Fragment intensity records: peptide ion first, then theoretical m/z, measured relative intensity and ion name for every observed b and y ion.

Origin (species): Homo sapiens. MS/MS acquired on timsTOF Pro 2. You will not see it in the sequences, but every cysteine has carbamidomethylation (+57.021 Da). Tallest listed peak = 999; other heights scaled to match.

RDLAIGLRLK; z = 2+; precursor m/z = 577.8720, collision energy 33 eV
260.197 359 y2
416.298 490 y3
456.257 251 b4
529.382 999 y4
569.341 196 b5
626.362 270 b6
699.488 306 y6
739.446 227 b7
770.525 77 y7
895.547 306 b8
998.636 723 y9
1008.631 150 b9

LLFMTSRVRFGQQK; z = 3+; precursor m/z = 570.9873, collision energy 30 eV
425.236 577 b7++
553.315 129 y9++
603.839 262 y10++
669.359 335 y11++
693.364 647 b6
742.893 999 y12++
782.924 231 b13++
799.435 546 y13++

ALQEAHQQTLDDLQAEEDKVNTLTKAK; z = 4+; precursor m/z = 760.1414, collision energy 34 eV
442.230 319 b4
560.791 454 b10++
661.424 308 y6
675.818 680 b12++
688.375 670 y12++
723.894 556 y13++
775.467 578 y7
787.923 642 y14++
844.465 394 y15++
874.536 346 y8
901.978 146 y16++
959.492 664 y17++
1002.631 427 y9
1007.490 221 b9
1016.034 999 y18++
1117.658 135 y10
1120.575 545 b10
1235.601 130 b11
1350.628 356 b12

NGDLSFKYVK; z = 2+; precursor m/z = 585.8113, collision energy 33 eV
287.099 694 b3
400.183 535 b4
409.245 623 y3
634.283 999 b6
684.408 827 y5
771.440 547 y6
884.524 445 y7
925.441 134 b8
999.551 719 y8
1024.510 700 b9
1056.572 388 y9

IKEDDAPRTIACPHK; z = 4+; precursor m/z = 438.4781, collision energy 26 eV
284.172 464 y2
363.192 821 y6++
381.224 468 y3
463.241 200 b8++
486.256 286 b4
491.766 409 y8++
513.764 498 b9++
540.293 431 y9++
541.255 290 y4
570.306 802 b10++
575.811 631 y10++
601.283 449 b5
605.825 342 b11++
612.292 824 y5
633.325 475 y11++
690.838 360 y12++
725.376 334 y6
755.359 999 y13++
826.424 338 y7

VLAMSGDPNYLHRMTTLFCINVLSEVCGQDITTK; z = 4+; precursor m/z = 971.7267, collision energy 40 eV
213.160 59 b2
248.160 253 y2
284.197 283 b3
349.208 342 y3
415.237 167 b4
461.719 412 y8++
462.292 248 y4
502.269 280 b5
511.253 124 y9++
577.319 380 y5
619.290 417 y11++
674.318 285 b7
675.832 312 y12++
705.378 307 y6
762.399 304 y7
922.430 999 y8
950.974 205 b17++
1021.498 431 y9
1024.508 189 b18++
1150.541 232 y10
1161.066 307 b20++
1161.561 137 b11
1218.087 315 b21++
1237.573 353 y11
1267.621 264 b22++
1324.163 304 b23++
1350.657 183 y12
1367.679 329 b24++
1432.201 248 b25++
1449.725 259 y13
1481.735 75 b26++
1561.750 162 b27++
1563.768 132 y14

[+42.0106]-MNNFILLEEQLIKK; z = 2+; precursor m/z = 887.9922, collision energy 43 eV
275.208 775 y2
288.101 999 b2
402.144 929 b3
549.213 875 b4
629.434 689 y5
662.297 651 b5
758.477 333 y6
775.381 403 b6
887.520 736 y7
888.465 666 b7
1000.604 681 y8
1017.507 287 b8
1113.688 534 y9
1226.772 480 y10
1274.609 875 b10
1373.840 713 y11
1487.883 232 y12
1500.777 480 b12
1601.926 349 y13

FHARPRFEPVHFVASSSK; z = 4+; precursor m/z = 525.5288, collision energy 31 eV
285.135 410 b2
321.177 378 y3
356.172 236 b3
383.217 42 b6++
408.209 213 y4
431.725 333 y8++
479.246 327 y5
481.259 340 y9++
512.273 149 b4
521.273 550 b8++
529.785 618 y10++
569.799 550 b9++
578.314 246 y6
619.333 999 b10++
687.863 669 b11++
725.383 178 y7
761.397 592 b12++
765.427 233 b6
810.931 181 b13++
862.442 220 y8
1237.659 223 b10

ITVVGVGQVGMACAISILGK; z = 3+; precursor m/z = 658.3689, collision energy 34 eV
204.134 179 y2
314.207 304 b3
317.218 469 y3
413.276 260 b4
430.302 271 y4
431.247 461 y8++
466.765 142 y9++
470.297 284 b5
517.334 999 y5
532.286 326 y10++
569.366 475 b6
610.331 274 y12++
626.387 129 b7
630.419 797 y6
674.360 195 y13++
701.456 584 y7
702.871 187 y14++
752.405 145 y15++
754.446 410 b8
780.915 165 y16++
830.450 259 y17++
853.514 430 b9
861.486 782 y8
879.984 187 y18++
910.536 636 b10
930.508 92 y19++
932.523 739 y9
1041.576 98 b11
1063.564 260 y10
1112.613 164 b12
1120.585 759 y11
1219.654 201 y12
1272.644 75 b13
1343.681 108 b14
1347.712 41 y13
1404.734 44 y14
1560.824 114 y16